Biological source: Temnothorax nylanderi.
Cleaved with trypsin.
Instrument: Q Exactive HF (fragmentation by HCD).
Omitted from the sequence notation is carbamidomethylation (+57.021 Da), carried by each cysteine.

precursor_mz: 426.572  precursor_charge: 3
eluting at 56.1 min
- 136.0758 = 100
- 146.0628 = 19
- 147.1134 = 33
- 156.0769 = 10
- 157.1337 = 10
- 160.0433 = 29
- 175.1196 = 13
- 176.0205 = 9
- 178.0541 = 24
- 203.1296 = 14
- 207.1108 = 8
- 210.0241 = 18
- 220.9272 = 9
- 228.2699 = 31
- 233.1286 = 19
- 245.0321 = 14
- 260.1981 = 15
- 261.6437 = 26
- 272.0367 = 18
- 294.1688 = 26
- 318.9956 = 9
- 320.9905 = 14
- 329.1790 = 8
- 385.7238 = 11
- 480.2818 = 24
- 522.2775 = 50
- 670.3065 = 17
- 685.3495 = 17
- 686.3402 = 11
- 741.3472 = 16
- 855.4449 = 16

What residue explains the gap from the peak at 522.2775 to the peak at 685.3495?
The gap equals 163.0720 and corresponds to tyrosine (Y), which has a residue mass of 163.0633.

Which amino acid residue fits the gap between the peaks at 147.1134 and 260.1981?
The difference is 113.0847, which corresponds to leucine or isoleucine (L/I), residue mass 113.0841.

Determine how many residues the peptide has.
Residue count: 10.

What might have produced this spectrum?
RHIDYLGYIK
Conf.: 99%
Lower-ranked matches: none

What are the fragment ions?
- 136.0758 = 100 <imm(Y)>
- 146.0628 = 19 <?>
- 147.1134 = 33 <y1>
- 156.0769 = 10 <?>
- 157.1337 = 10 <?>
- 160.0433 = 29 <?>
- 175.1196 = 13 <?>
- 176.0205 = 9 <?>
- 178.0541 = 24 <?>
- 203.1296 = 14 <?>
- 207.1108 = 8 <?>
- 210.0241 = 18 <?>
- 220.9272 = 9 <?>
- 228.2699 = 31 <?>
- 233.1286 = 19 <?>
- 245.0321 = 14 <?>
- 260.1981 = 15 <y2>
- 261.6437 = 26 <b4²⁺>
- 272.0367 = 18 <?>
- 294.1688 = 26 <b2>
- 318.9956 = 9 <?>
- 320.9905 = 14 <?>
- 329.1790 = 8 <?>
- 385.7238 = 11 <?>
- 480.2818 = 24 <y4>
- 522.2775 = 50 <b4>
- 670.3065 = 17 <?>
- 685.3495 = 17 <b5>
- 686.3402 = 11 <?>
- 741.3472 = 16 <?>
- 855.4449 = 16 <b7>

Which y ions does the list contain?
y1, y2 and y4.

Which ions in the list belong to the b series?
b2, b4, b5 and b7.